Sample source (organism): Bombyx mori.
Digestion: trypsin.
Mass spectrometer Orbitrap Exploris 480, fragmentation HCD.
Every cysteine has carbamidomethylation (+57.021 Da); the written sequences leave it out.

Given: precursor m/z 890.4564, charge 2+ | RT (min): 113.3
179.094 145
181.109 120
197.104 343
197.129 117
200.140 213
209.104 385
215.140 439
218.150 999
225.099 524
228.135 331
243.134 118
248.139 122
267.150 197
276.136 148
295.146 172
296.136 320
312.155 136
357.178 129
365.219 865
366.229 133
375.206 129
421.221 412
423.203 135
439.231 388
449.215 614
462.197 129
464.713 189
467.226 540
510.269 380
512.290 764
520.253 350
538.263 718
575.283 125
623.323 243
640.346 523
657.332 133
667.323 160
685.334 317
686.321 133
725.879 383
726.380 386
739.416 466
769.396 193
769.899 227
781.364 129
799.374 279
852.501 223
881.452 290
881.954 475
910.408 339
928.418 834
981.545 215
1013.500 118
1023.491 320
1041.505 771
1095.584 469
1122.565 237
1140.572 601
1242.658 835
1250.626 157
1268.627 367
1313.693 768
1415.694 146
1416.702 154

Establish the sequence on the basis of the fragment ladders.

The precursor sits at m/z 890.4564 with charge 2+, so the neutral mass is 1778.898 Da.

For the y series, read from the C-terminus and start from water plus a proton (19.018):
y2 218.150: +199.132 = perhaps A + K (order unknown)
y3 365.219: +147.069 = F
y4 512.290: +147.071 = F
y5 640.346: +128.056 = Q
y6 739.416: +99.070 = V
y7 852.501: +113.085 = L/I
y8 981.545: +129.044 = E
y9 1095.584: +114.039 = N
y10 1242.658: +147.074 = F
y11 1313.693: +71.035 = A
The whole peptide (MH+) lies 466.21 above the last y ion, matching a stretch of undetermined residues

b series | from N-terminus | start H+ (1.007):
b2 243.134: +242.127 = perhaps E + L/I, or K + N (order unknown)
b4 467.226: +224.092 = perhaps H + S (order unknown)
b5 538.263: +71.037 = A
b6 685.334: +147.071 = F
b7 799.374: +114.040 = N
b8 928.418: +129.044 = E
b9 1041.505: +113.087 = L/I
b10 1140.572: +99.067 = V
b11 1268.627: +128.055 = Q
b12 1415.694: +147.067 = F
The gap from the last b ion to the whole peptide (MH+, less water) is 346.20, which corresponds to a stretch of undetermined residues

These steps get as far as <242.127><224.092>AFNELVQFF<199.132>, leaving the gaps open. Leu and Ile weigh the same, so both are written L.

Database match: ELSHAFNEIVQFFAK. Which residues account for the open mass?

242.127: EL, 242.127 by calculation
224.092: SH, 224.091 by calculation
199.132: AK, 199.132 by calculation
Peptide mass: 1778.899 Da (calculated).

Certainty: near certain, 99%
Ions assigned:
* 218.150 = y2
* 365.219 = y3
* 512.290 = y4
* 640.346 = y5
* 739.416 = y6
* 852.501 = y7
* 981.545 = y8
* 1095.584 = y9
* 1242.658 = y10
* 1313.693 = y11
* 725.879 = y12 2+
* 769.396 = y13 2+
* 243.134 = b2
* 467.226 = b4
* 538.263 = b5
* 685.334 = b6
* 799.374 = b7
* 928.418 = b8
* 464.713 = b8 2+
* 1041.505 = b9
* 1140.572 = b10
* 1268.627 = b11
* 1415.694 = b12
* 200.140 = y2-H2O
* 623.323 = y5-NH3
* 312.155 = b3-H2O
* 449.215 = b4-H2O
* 520.253 = b5-H2O
* 667.323 = b6-H2O
* 781.364 = b7-H2O
* 910.408 = b8-H2O
* 1023.491 = b9-H2O
* 1122.565 = b10-H2O
* 1250.626 = b11-H2O
* 215.140 = a2
* 439.231 = a4
* 510.269 = a5
* 881.452 = precursor-H2O 2+
* 881.954 = precursor-NH3 2+
* 181.109 = int(HA-CO)
* 197.104 = int(SH-CO)
* 209.104 = int(HA)
* 225.099 = int(SH)
* 228.135 = int(VQ)
* 248.139 = int(QF-CO)
* 267.150 = int(FF-CO)
* 276.136 = int(QF)
* 295.146 = int(FF)
* 296.136 = int(SHA)
* 357.178 = int(NEI)
* 375.206 = int(VQF)
* 423.203 = int(QFF)
* 462.197 = int(AFNE)
* 726.380 = y12 2+ isotope
* 769.899 = y13 2+ isotope
* 1416.702 = b12 isotope